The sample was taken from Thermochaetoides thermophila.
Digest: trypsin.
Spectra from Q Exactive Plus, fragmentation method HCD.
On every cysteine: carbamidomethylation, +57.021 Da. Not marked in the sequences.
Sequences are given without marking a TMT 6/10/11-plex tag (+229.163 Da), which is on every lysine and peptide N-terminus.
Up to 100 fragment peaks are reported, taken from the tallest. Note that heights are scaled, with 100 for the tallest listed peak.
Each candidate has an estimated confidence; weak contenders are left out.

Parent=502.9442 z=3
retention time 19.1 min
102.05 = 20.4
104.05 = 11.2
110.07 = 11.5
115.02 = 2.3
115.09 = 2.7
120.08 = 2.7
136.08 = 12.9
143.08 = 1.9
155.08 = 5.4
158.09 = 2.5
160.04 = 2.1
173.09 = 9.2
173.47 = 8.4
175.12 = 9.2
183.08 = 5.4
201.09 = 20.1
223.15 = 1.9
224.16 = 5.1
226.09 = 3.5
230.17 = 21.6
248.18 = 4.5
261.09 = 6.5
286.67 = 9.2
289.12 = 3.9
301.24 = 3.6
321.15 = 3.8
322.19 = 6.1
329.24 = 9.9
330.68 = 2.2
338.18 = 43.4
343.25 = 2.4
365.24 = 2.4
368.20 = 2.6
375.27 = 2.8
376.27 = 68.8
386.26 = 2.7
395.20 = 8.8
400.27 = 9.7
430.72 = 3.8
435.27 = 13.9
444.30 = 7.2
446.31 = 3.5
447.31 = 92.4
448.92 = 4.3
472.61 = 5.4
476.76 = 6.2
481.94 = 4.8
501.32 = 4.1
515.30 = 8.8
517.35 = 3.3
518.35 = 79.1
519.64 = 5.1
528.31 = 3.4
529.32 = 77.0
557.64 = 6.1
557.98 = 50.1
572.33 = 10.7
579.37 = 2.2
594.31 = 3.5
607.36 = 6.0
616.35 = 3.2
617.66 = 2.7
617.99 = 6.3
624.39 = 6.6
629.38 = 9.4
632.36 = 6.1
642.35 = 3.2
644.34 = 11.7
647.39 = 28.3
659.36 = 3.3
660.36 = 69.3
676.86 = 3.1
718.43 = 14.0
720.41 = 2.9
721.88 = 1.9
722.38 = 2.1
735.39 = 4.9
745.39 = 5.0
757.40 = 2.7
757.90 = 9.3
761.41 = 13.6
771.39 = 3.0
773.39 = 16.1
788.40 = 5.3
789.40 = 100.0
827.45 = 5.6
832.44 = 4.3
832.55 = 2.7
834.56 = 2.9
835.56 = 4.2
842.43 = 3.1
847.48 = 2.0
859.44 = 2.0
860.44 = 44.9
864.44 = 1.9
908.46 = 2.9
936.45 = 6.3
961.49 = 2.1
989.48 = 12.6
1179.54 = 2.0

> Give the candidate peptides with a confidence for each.
VAEMEAEAAK [confident, 99%]

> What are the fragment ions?
ion	m/z
imm E	102.05
imm M	104.05
int AA-28	115.09
int AA	143.08
int AE-28	173.09
int AE-18	183.08
int AE	201.09
y(2)^2	224.16
cleaved tag	230.17
int EM	261.09
a(1)	301.24
b(1)	329.24
y(1)	376.27
b(2)	400.27
y(2)	447.31
a(3)	501.32
y(3)	518.35
b(3)	529.32
y(4)-18	629.38
a(4)	632.36
b(4)-18	642.35
y(4)	647.39
b(4)	660.36
y(5)	718.43
a(5)	761.41
b(5)-18	771.39
b(5)	789.40
a(6)	832.44
b(6)-18	842.43
b(6)	860.44
y(7)-17	961.49
b(7)	989.48
Likely also present: VGEEEYHIFR, charge 3, m/z 503.26; its peaks: y(1) 175.12, y(2) 322.19, b(2) 386.26, y(3) 435.27, b(3) 515.30, y(4) 572.33, b(4) 644.34, y(5) 735.39, b(5) 773.39, y(6) 864.44, b(6) 936.45, y(9) 1179.54